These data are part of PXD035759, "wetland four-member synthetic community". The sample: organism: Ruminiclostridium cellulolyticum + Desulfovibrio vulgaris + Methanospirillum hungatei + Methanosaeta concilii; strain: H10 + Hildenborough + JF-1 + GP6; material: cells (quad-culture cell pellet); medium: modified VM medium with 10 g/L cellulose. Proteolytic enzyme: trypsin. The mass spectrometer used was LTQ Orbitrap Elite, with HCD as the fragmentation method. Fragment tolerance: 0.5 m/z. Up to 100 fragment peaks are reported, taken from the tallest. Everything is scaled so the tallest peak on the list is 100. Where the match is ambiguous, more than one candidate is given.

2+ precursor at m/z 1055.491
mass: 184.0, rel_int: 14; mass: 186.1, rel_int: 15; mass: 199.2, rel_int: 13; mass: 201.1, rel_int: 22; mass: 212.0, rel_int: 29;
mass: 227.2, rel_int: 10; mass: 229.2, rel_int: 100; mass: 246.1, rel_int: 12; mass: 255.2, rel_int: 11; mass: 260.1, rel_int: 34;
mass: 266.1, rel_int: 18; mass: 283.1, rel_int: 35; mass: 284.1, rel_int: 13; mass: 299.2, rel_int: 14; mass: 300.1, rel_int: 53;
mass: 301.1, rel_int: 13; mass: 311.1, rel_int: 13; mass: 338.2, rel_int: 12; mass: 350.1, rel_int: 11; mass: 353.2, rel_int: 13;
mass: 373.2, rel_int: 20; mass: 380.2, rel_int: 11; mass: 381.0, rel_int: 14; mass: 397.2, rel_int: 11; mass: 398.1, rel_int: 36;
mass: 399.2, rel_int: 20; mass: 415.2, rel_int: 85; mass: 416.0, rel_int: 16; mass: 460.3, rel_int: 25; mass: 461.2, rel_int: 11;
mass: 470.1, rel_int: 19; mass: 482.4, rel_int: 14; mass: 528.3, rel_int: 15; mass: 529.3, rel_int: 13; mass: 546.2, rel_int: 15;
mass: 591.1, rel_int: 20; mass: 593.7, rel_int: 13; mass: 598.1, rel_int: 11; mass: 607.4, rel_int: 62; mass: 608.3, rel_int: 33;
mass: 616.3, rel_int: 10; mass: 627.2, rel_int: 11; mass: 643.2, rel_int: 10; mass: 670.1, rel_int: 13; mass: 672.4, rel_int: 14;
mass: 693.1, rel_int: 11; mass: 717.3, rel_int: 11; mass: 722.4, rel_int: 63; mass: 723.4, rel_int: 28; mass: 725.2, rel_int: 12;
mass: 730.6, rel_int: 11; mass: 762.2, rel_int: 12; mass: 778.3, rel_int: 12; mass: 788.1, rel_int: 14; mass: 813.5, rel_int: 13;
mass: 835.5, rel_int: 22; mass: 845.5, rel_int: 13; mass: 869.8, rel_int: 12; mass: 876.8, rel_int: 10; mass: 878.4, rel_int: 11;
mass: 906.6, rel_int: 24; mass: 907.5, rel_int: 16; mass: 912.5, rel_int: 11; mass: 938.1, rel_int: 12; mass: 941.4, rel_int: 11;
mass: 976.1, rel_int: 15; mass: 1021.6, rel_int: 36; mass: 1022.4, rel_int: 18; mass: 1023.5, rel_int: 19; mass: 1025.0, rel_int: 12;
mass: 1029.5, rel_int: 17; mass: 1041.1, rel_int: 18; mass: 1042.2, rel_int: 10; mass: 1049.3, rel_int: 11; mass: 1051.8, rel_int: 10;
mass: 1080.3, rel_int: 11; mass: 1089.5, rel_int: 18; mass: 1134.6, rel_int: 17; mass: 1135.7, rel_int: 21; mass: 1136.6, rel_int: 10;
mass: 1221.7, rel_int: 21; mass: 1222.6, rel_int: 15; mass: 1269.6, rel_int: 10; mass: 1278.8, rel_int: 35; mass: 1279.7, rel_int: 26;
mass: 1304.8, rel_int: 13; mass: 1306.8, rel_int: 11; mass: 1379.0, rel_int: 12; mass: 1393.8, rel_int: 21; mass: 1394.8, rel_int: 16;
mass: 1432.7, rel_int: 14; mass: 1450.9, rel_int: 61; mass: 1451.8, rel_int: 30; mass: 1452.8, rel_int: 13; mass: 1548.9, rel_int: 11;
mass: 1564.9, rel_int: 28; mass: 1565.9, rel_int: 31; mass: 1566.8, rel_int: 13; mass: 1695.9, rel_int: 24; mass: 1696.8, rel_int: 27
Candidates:
1) NNADMNGDGSIDAIDFSLLK	99%
Modified residues: none
Elemental formula: C88H140N24O34S
Monoisotopic mass: 2108.9684 Da
Explained intensity: 60%
Bonds covered: 17 of 19
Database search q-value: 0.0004
Protein match: Glucanase (Ccel_0737, B8I7V9)
Protein positions: 502-521
Precursor neutral mass: 2108.967 Da
Labelled peaks: 260.1 (y2), 373.2 (y3), 460.3 (y4), 607.4 (y5), 722.4 (y6), 835.5 (y7), 906.6 (y8), 1021.6 (y9), 1134.6 (y10), 1221.7 (y11), 1278.8 (y12), 1393.8 (y13), 1450.9 (y14), 1564.9 (y15), 1695.9 (y16), 229.2 (b2), 300.1 (b3), 415.2 (b4), 546.2 (b5), 717.3 (b7), 1089.5 (b11), 1432.7 (y14-H2O), 212.0 (b2-NH3), 283.1 (b3-NH3), 397.2 (b4-H2O), 398.1 (b4-NH3), 528.3 (b5-H2O), 643.2 (b6-NH3), 201.1 (a2), 416.0 (b4 iso1), 461.2 (y4 iso1), 723.4 (y6 iso1), 907.5 (y8 iso1), 1022.4 (y9 iso1), 1222.6 (y11 iso1), 1279.7 (y12 iso1), 1394.8 (y13 iso1), 1451.8 (y14 iso1), 1565.9 (y15 iso1), 1696.8 (y16 iso1)